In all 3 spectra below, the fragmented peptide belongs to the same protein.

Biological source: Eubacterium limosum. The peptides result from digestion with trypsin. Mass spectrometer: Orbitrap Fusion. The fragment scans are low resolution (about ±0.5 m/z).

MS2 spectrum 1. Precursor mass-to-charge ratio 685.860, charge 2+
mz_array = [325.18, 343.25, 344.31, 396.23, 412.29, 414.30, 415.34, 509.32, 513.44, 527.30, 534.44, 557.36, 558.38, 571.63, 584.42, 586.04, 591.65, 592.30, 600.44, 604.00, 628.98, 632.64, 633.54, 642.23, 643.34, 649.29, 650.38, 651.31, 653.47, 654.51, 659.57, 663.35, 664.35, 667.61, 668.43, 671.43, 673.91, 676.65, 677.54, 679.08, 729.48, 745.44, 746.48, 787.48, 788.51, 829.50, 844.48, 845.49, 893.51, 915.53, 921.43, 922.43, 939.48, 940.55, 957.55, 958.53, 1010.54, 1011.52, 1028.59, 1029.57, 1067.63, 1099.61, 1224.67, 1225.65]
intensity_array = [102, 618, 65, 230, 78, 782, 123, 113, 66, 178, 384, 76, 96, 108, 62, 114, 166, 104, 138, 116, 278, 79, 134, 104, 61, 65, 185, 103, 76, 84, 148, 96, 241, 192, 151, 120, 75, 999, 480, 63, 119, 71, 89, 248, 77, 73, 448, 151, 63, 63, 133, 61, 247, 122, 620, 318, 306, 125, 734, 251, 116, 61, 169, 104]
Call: EAAAALDESVAPVK (prob. 0.99)
Fragment ions: 414.30 y_4 | 513.44 y_5 | 600.44 y_6 | 729.48 y_7 | 844.48 y_8 | 957.55 y_9 | 1028.59 y_10 | 1099.61 y_11 | 586.04 y_12^2 | 527.30 b_6 | 642.23 b_7 | 1224.67 b_13 | 325.18 b_4-18 | 396.23 b_5-18 | 509.32 b_6-18 | 939.48 b_10-18 | 1010.54 b_11-18 | 343.25 y_3 or b_4 | 676.65 p-18^2 | 415.34 y_4+i | 845.49 y_8+i | 958.53 y_9+i | 1011.52 b_11-18+i | 1029.57 y_10+i | 1225.65 b_13+i

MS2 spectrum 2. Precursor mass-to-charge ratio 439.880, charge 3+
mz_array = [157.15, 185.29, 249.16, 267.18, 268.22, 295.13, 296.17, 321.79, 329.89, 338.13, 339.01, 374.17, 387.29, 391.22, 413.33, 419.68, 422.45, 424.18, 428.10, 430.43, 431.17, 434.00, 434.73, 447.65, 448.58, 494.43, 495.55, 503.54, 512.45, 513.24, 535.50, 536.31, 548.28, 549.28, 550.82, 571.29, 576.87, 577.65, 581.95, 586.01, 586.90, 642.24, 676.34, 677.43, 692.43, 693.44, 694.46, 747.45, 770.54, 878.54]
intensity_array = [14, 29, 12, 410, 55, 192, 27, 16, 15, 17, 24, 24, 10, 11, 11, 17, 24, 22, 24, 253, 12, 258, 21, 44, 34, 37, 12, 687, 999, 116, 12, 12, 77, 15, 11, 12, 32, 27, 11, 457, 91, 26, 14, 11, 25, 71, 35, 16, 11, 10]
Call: FFEFAQTYHK (prob. 0.99)
Fragment ions: 548.28 y_4 | 339.01 y_5^2 | 374.17 y_6^2 | 447.65 y_7^2 | 512.45 y_8^2 | 586.01 y_9^2 | 295.13 b_2 | 424.18 b_3 | 642.24 b_5 | 576.87 y_9-18^2 | 267.18 a_2 | 434.00 p-18^3 | 549.28 y_4+i

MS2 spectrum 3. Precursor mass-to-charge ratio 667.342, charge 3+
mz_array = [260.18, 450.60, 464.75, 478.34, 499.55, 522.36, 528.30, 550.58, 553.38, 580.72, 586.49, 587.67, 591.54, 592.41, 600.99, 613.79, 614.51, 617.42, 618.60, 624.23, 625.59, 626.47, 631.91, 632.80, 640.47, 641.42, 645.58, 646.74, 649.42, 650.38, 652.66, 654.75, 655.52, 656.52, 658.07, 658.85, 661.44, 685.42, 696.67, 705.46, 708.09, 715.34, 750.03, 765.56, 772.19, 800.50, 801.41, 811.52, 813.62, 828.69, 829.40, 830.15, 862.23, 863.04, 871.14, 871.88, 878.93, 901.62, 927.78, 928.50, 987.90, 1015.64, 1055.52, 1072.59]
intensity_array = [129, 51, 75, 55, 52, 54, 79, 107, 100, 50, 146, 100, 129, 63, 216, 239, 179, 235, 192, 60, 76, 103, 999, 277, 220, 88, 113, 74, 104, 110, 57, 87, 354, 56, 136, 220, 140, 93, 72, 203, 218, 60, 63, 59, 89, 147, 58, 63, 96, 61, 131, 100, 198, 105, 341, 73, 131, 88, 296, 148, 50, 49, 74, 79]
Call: KHLVISSYGNTDYFDIK (prob. 0.99)
Fragment ions: 260.18 y_2 | 522.36 y_4 | 685.42 y_5 | 800.50 y_6 | 901.62 y_7 | 1015.64 y_8 | 1072.59 y_9 | 705.46 y_12^2 | 811.52 y_14^2 | 478.34 b_4 | 591.54 b_5 | 765.56 b_7 | 928.50 b_8 | 464.75 b_8^2 | 550.58 b_10^2 | 600.99 b_11^2 | 813.62 b_14^2 | 871.14 b_15^2 | 1055.52 y_9-17 | 649.42 b_12-18^2 | 927.78 b_16^2 or y_16-18^2 | 592.41 b_5+i | 801.41 y_6+i

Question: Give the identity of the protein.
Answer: Phenylalanine--tRNA ligase beta subunit (pheT, A0AAC9W4F7).

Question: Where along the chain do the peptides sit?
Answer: EAAAALDESVAPVK (184-197), FFEFAQTYHK (579-588), KHLVISSYGNTDYFDIK (600-616).

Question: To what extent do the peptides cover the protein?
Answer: Covered residues: 41/794 (5%).